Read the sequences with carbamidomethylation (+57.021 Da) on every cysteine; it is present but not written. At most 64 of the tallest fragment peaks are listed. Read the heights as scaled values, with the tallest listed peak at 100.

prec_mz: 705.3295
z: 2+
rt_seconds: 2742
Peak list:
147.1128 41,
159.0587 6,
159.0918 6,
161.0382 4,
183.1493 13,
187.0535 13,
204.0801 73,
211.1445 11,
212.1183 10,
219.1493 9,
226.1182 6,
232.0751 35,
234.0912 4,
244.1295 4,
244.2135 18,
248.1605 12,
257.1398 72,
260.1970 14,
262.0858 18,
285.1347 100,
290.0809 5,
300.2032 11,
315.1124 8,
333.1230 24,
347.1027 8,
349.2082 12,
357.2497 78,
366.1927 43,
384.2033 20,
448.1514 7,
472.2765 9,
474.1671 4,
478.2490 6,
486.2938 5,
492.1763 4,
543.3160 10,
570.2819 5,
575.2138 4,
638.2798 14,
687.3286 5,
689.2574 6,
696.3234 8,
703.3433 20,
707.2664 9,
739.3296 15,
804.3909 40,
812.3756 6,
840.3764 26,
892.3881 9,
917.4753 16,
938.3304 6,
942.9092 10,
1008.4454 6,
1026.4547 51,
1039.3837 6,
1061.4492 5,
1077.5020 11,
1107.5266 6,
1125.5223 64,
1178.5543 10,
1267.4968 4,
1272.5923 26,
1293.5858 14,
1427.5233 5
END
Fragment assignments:
* 147.1128 = y1+
* 248.1605 = y2+
* 349.2082 = y3+
* 478.2490 = y4+
* 638.2798 = y5+
* 739.3296 = y6+
* 840.3764 = y7+
* 1026.4547 = y8+
* 1125.5223 = y9+
* 1272.5923 = y10+
* 285.1347 = b2+
* 384.2033 = b3+
* 570.2819 = b4+
* 1061.4492 = b8+
* 1008.4454 = y8-H2O+
* 366.1927 = b3-H2O+
* 257.1398 = a2+
* 696.3234 = p-H2O++
* 234.0912 = int. TC-CO
* 262.0858 = int. TC
* 290.0809 = int. CE
* 492.1763 = int. TTCE
* 159.0918 = imm W
Possible identities:
1. HFVWTTCETTK, probability 99%
PTMs: only the fixed ones; Molecular formula: C63H92N16O19S; Calculated monoisotopic mass: 1408.6445 Da; Bonds covered: 10 of 10; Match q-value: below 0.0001; Organism: Entamoeba histolytica; Observed mass: 1408.644 Da
Another precursor seems to contribute: CATCSDKDTCLTCADPLK/3 at m/z 705.97, with b2+ 232.0751, y2+ 260.1970, b3+ 333.1230, y3+ 357.2497, y4+ 472.2765, y5+ 543.3160, y6+ 703.3433, y7+ 804.3909, y8+ 917.4753, b8+ 938.3304, b9+ 1039.3837, y9+ 1077.5020, y10+ 1178.5543, y11+ 1293.5858

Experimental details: Origin (species): Entamoeba histolytica HM-1:IMSS. Conditions of this sample: strain: HM-1:IMSS; material: trophozoites; genotype: empty vector (pEhEx-HA mock); treatment: DSP crosslinking; medium: BIS medium; extract: anti-HA co-immunoprecipitation eluate. The proteins were cleaved with trypsin. MS instrument: Orbitrap Fusion Lumos.